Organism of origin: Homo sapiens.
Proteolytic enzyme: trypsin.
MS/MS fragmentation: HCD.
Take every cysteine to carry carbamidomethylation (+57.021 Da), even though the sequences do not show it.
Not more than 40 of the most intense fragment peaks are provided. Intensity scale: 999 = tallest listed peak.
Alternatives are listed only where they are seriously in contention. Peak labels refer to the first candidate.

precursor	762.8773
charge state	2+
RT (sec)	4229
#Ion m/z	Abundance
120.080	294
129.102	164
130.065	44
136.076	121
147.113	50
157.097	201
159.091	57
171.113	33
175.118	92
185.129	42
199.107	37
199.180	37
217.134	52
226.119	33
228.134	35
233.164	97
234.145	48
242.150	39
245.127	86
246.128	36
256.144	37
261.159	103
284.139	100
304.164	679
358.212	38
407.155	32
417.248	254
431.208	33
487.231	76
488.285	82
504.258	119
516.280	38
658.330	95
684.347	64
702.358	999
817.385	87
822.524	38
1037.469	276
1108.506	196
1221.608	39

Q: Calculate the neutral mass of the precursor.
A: Using (m/z − 1.00728) × 2, the mass is 1523.740 Da.

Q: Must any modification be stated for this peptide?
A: Affirmative: carbamylation on the N-terminus.

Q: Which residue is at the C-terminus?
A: Arginine, symbol R.

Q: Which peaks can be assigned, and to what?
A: [(175.118, "y1"), (504.258, "y4"), (702.358, "y6"), (817.385, "y7"), (1037.469, "y9"), (1108.506, "y10"), (157.097, "b1"), (304.164, "b2"), (417.248, "b3"), (488.285, "b4"), (487.231, "y4-17"), (684.347, "y6-18"), (129.102, "a1"), (171.113, "internal PT-28"), (185.129, "internal LA"), (199.107, "internal PT"), (233.164, "internal FL-28"), (242.150, "internal LAG"), (261.159, "internal FL"), (407.155, "internal AGYD"), (120.080, "Imm-F"), (136.076, "Imm-Y")]

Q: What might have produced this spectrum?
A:
1) (carb)-LFLAGYDPTPTMR: 99%